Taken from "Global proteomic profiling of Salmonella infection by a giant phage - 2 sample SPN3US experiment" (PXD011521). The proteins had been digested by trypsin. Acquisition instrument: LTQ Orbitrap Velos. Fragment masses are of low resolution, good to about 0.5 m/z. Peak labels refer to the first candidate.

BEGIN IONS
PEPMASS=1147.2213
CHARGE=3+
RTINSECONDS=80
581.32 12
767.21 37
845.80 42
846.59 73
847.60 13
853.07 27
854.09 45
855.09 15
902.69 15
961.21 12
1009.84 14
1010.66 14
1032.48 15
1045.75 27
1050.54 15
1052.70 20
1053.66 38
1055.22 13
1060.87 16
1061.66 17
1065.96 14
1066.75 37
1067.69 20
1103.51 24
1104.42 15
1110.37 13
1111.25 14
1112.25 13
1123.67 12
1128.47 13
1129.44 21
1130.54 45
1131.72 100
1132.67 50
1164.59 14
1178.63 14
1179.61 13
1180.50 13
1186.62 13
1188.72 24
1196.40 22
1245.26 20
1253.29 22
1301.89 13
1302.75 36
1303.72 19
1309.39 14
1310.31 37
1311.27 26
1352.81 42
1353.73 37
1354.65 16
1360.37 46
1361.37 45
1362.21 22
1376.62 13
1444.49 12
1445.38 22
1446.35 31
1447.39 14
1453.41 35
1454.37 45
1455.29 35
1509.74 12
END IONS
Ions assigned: none
Best match: unassigned
Neutral mass: 3438.642 Da